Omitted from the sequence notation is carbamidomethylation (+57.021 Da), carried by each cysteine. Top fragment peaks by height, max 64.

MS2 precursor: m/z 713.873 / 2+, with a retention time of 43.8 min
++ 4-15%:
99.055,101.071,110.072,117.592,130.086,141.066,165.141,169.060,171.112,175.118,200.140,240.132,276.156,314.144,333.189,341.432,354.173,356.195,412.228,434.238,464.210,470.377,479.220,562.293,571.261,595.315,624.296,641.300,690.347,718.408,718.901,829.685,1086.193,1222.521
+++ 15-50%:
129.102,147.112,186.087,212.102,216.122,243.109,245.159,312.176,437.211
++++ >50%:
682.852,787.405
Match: LGGQANVPGAAGTWK (firm, 99%)
Calculated monoisotopic mass: 1425.7365 Da
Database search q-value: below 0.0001
From protein: histidine kinase (NITMOv2_2703, A0A0K2GE31)
Protein positions: 1111-1125
Organism: Nitrospira moscoviensis
Fragment assignments: 101.071 -> imm Q, 129.102 -> y_1-H2O, 130.086 -> y_1-NH3, 147.112 -> y_1, 171.112 -> b_2, 200.140 -> a_3, 243.109 -> int GGQ, 314.144 -> int QAN, 333.189 -> y_2, 354.173 -> int PGAAG, 356.195 -> b_4, 434.238 -> y_3, 562.293 -> y_5, 690.347 -> y_7, 787.405 -> y_8

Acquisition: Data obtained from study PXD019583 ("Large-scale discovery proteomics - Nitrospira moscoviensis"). Taxon: Nitrospira moscoviensis. Conditions of this sample: run type: fraction series; strain: M-1; genome: NZ_CP011801.1; material: cells; medium: NOB mineral salts medium with nitrite; setting: membrane bioreactor, steady state; extract: soluble protein fraction, high pH reversed-phase fractionated; fraction: high pH fraction 6. Enzyme used for proteolysis: trypsin. Data acquired on Q Exactive.